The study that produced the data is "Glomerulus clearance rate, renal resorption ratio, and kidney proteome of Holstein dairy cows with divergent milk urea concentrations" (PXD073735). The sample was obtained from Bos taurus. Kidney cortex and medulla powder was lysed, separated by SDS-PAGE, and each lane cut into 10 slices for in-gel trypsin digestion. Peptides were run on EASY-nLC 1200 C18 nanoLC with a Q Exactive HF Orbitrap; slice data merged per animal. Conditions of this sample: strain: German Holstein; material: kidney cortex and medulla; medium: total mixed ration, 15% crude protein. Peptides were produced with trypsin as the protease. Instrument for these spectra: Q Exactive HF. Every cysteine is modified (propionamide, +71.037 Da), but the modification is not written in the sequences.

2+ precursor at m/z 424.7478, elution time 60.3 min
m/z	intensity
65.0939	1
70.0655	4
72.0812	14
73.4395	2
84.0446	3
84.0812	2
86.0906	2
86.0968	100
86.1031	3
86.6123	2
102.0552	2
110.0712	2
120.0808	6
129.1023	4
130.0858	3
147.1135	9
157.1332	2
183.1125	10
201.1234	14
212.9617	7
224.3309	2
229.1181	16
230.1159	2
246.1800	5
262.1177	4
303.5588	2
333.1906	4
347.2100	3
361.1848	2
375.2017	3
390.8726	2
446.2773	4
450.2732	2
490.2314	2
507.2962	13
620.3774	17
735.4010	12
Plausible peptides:
- LDLGGFVK (99%)
Modified residues: none | Formula: C40H65N9O11 | Calculated mass: 847.4804 Da | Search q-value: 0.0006 | From protein: Signal transducing adaptor family member 2 (STAP2, A0A3Q1M2I8) | Position in protein: 63-70 | Order not shown by the fragments: G5-F6
Ion assignments: 72.08 immonium V, 84.08 immonium K-NH3, 86.10 immonium L/I, 120.08 immonium F, 129.10 y1-H2O, 130.09 y1-NH3, 147.11 y1, 201.12 a2, 229.12 b2, 246.18 y2, 262.12 internal-GGF, 361.18 internal-GGFV, 375.20 internal-LGGF, 450.27 y4, 507.30 y5, 620.38 y6, 735.40 y7